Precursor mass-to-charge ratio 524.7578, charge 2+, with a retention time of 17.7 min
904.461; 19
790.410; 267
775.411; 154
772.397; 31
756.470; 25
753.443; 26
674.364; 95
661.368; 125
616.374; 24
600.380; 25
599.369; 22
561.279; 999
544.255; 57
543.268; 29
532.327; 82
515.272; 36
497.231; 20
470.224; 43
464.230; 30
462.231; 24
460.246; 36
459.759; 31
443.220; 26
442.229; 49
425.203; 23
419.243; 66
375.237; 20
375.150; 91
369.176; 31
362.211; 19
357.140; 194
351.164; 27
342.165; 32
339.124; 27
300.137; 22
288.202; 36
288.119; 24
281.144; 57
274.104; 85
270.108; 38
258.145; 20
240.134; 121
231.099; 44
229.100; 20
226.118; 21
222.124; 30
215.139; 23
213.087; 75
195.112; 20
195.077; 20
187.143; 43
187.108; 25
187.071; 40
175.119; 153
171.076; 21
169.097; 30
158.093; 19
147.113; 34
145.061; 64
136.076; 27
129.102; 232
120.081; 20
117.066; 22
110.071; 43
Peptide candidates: {"SGETIPMASR": "secure, 99%"}
Explained intensity: 58%
Taxon: Bos taurus
Interpreted peaks:
904.461; 19 <y8+>
790.410; 267 <unassigned>
775.411; 154 <y7+>
772.397; 31 <unassigned>
756.470; 25 <unassigned>
753.443; 26 <unassigned>
674.364; 95 <y6+>
661.368; 125 <unassigned>
616.374; 24 <unassigned>
600.380; 25 <unassigned>
599.369; 22 <unassigned>
561.279; 999 <y5+>
544.255; 57 <y5-NH3+>
543.268; 29 <y5-H2O+>
532.327; 82 <unassigned>
515.272; 36 <unassigned>
497.231; 20 <unassigned>
470.224; 43 <b5-H2O+>
464.230; 30 <y4+>
462.231; 24 <unassigned>
460.246; 36 <unassigned>
459.759; 31 <unassigned>
443.220; 26 <unassigned>
442.229; 49 <unassigned>
425.203; 23 <unassigned>
419.243; 66 <unassigned>
375.237; 20 <unassigned>
375.150; 91 <b4+>
369.176; 31 <unassigned>
362.211; 19 <unassigned>
357.140; 194 <b4-H2O+>
351.164; 27 <unassigned>
342.165; 32 <unassigned>
339.124; 27 <unassigned>
300.137; 22 <int PMA>
288.202; 36 <unassigned>
288.119; 24 <int GET>
281.144; 57 <y5++>
274.104; 85 <b3+>
270.108; 38 <int GET-H2O>
258.145; 20 <unassigned>
240.134; 121 <unassigned>
231.099; 44 <int ET>
229.100; 20 <int PM>
226.118; 21 <unassigned>
222.124; 30 <unassigned>
215.139; 23 <int TI>
213.087; 75 <int ET-H2O>
195.112; 20 <unassigned>
195.077; 20 <unassigned>
187.143; 43 <int TI-CO>
187.108; 25 <unassigned>
187.071; 40 <int GE>
175.119; 153 <y1+>
171.076; 21 <unassigned>
169.097; 30 <unassigned>
158.093; 19 <y1-NH3+>
147.113; 34 <unassigned>
145.061; 64 <b2+>
136.076; 27 <unassigned>
129.102; 232 <unassigned>
120.081; 20 <unassigned>
117.066; 22 <a2+>
110.071; 43 <unassigned>

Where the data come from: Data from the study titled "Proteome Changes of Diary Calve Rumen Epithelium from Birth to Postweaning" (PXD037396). The material is from Bos taurus. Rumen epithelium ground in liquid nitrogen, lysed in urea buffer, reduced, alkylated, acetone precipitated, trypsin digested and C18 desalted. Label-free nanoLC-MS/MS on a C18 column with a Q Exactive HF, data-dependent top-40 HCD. The sample: strain: Holstein; material: rumen epithelium. Cleavage enzyme: trypsin. Fragmentation: HCD; instrument: Q Exactive HF.